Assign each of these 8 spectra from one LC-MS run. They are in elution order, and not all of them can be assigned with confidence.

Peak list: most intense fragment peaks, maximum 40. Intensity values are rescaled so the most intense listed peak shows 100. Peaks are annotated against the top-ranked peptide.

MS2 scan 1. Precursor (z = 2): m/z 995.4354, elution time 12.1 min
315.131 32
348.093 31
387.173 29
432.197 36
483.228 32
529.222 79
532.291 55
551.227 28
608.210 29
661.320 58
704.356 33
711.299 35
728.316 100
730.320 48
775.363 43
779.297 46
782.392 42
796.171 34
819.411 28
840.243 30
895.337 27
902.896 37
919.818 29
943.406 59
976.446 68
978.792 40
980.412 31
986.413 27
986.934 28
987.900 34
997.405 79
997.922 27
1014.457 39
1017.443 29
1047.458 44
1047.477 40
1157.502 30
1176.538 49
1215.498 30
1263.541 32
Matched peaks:
728.316 b7
529.222 b5
997.405 b10-NH3
976.446 y8
943.406 b9
661.320 y5
532.291 y4
1047.477 y9
1014.457 b10
711.299 b7-NH3
315.131 b3
1157.502 y10-H2O
986.934 p-NH3^2
Ranking:
* DAQDVQASQAEADQ[+0.9840]QQTR: 55%
* DAQDVQASQAEADQQQ[+0.9840]TR: 10%
* DAQDVQASQAEADQQ[+0.9840]QTR: 10%
Too few site-determining ions to place the modification firmly.

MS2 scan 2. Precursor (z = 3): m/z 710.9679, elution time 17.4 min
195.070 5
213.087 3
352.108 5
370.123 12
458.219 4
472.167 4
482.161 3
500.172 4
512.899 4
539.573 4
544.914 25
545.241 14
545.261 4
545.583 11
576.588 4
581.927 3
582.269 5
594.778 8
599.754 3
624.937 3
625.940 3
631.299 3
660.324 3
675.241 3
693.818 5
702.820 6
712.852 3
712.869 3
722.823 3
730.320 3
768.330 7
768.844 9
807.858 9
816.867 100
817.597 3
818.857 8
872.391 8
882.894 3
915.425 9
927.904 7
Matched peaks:
816.867 y14^2
370.123 b3
807.858 y14-H2O^2
915.425 y7
594.778 y10^2
872.391 y15-H2O^2
768.330 y13^2
702.820 y12^2
352.108 b3-H2O
693.818 y12-H2O^2
458.219 y7^2
213.087 a2
Ranking:
* [-18.0106]-EEEEPMDTSSVTHTEHYK: 35%

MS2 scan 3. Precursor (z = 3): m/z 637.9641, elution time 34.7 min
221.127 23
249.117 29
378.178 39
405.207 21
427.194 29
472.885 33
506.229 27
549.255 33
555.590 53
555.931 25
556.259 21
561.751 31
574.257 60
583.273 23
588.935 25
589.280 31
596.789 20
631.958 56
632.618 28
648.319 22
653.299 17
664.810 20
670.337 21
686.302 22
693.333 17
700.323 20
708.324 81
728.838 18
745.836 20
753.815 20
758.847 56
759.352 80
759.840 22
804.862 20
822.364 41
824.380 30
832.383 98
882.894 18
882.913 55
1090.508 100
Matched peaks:
1090.508 y9
832.383 y14^2
708.324 y12^2
759.352 y13^2+i
631.958 p-H2O^3
758.847 y13^2
882.913 y15^2
822.364 b7
378.178 b3-H2O
427.194 int. TSHT
221.127 a2
670.337 y5
664.810 y11^2
653.299 y5-NH3
Ranking:
* FTFTSHTPGEHQIC[+57.0215]LH: 90%

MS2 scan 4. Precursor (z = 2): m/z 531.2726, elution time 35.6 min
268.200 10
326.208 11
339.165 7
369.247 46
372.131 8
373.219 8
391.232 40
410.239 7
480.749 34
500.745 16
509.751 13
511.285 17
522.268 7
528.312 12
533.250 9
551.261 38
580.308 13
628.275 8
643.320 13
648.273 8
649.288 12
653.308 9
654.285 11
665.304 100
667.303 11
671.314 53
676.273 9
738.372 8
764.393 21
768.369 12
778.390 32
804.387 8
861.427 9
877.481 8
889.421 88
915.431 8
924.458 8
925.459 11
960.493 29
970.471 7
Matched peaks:
665.304 y5
671.314 b6
391.232 y3
551.261 y4
480.749 y8^2
778.390 y6
960.493 y8
511.285 b5
643.320 a6
768.369 b7
654.285 b6-NH3
653.308 b6-H2O
861.427 y7
533.250 y4-H2O
372.131 int. NC[+57.0215]P
373.219 y3-H2O
915.431 b8
648.273 y5-NH3
410.239 int. VT[-18.0106]IN
522.268 p-H2O^2
Ranking:
* TVT[-18.0106]INC[+57.0215]PFK: 85%

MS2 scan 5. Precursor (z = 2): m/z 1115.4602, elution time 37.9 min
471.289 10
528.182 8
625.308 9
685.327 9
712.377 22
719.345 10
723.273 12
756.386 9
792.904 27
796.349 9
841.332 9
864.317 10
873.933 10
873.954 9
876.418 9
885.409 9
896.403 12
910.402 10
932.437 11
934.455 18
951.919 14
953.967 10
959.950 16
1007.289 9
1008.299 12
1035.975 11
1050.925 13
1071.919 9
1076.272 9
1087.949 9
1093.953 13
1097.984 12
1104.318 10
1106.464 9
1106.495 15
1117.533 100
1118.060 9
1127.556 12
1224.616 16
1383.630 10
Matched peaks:
932.437 y8
1383.630 y12
1106.464 p-H2O^2
1007.289 b7
Ranking:
* TFDC[+57.0215]C[+57.0215]YC[+57.0215]PPPPC[+57.0215]QEAISK: 60%

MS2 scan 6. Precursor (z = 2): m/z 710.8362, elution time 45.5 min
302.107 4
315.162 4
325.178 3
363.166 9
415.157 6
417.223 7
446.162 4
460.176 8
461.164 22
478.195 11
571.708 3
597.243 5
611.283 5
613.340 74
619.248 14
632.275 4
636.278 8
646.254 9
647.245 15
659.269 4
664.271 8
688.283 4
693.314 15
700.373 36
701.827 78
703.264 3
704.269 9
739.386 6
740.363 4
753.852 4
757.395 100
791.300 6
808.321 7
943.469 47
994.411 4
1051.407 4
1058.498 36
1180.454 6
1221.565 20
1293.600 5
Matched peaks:
757.395 y7
701.827 p-H2O^2
613.340 y5
943.469 y8
1058.498 y9
700.373 y6
461.164 b4-NH3
1221.565 y10
647.245 b5-NH3
478.195 b4
363.166 b3
646.254 b5-H2O
704.269 b6-NH3
664.271 b5
636.278 a5
460.176 b4-H2O
808.321 b7
417.223 y3
791.300 b7-NH3
739.386 y7-H2O
611.283 y10^2
740.363 y7-NH3
Ranking:
* QAYDWGSPVQNR: 99%

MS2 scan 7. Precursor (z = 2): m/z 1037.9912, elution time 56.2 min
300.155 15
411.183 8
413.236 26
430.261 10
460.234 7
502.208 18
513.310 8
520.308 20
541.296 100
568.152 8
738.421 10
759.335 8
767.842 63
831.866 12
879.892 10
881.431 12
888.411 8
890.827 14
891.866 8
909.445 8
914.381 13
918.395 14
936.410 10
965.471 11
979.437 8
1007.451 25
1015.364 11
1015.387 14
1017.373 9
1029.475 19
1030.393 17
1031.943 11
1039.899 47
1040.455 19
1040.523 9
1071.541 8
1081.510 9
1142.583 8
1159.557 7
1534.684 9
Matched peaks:
541.296 b5
767.842 y13^2
413.236 b4
520.308 y4
1029.475 p-NH3^2
300.155 b3
831.866 y14^2
881.431 b8
965.471 y8
879.892 y15-NH3^2
1534.684 y13
888.411 y15^2
759.335 y13-NH3^2
Ranking:
* GLELQPQDNN[+0.9840]GLC[+57.0215]DPYIK: 65%
* GLELQPQDN[+0.9840]NGLC[+57.0215]DPYIK: 20%
Too few site-determining ions to place the modification firmly.

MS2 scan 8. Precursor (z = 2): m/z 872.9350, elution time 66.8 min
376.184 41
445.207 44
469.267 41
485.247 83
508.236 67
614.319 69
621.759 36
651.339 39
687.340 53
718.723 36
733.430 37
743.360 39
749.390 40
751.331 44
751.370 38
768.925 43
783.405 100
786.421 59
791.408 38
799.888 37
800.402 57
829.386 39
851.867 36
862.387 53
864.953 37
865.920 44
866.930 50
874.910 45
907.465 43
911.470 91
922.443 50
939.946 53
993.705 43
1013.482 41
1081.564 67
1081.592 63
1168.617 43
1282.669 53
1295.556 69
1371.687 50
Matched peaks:
783.405 y6
911.470 y7
485.247 y3
1081.592 y9
1282.669 y11
445.207 b4-H2O
1168.617 y10
376.184 b3
Ranking:
* FLN[+0.9840]SNSGLQGLQFYR: 75%
* FLNSNSGLQGLQFYR picked at isotope +1: 15%
Deamidation and a 13C precursor both add about 1 Da.

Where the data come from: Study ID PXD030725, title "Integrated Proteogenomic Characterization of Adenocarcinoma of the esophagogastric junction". Source organism: Homo sapiens. Conditions of this sample: material: esophagogastric junction tissue. Digestion enzyme: trypsin. Note that the instrument was autoflex.